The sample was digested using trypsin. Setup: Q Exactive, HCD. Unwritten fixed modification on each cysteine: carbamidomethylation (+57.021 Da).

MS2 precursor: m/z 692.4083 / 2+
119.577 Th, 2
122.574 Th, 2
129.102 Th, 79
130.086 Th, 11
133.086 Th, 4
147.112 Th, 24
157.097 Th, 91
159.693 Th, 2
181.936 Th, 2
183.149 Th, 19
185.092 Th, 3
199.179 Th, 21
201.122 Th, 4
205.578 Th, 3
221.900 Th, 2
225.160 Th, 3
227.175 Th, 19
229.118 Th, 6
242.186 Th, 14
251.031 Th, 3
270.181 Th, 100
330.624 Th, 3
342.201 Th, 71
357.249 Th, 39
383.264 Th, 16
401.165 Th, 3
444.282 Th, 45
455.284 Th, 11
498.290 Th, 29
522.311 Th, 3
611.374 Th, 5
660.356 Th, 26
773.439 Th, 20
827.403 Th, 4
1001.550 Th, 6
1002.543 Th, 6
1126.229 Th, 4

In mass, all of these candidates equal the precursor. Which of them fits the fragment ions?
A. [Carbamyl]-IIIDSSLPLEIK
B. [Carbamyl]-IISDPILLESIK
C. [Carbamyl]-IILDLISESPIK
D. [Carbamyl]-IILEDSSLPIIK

C = [Carbamyl]-IILDLISESPIK. Matched b and y ions per candidate: 6 for A, 3 for B, 11 for C and 5 for D.

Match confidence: fairly confident, 90%
Annotated peaks:
129.102 a1
130.086 y1-NH3
147.112 y1
157.097 b1
185.092 int(SP)
199.179 int(IL-CO)
201.122 int(IS)
227.175 int(IL)
229.118 int(LD)
242.186 a2
270.181 b2
342.201 int(ILD)
357.249 y3
383.264 b3
401.165 int(SESP)
444.282 y4
455.284 int(ILDL)
498.290 b4
611.374 b5
660.356 y6
773.439 y7
1001.550 y9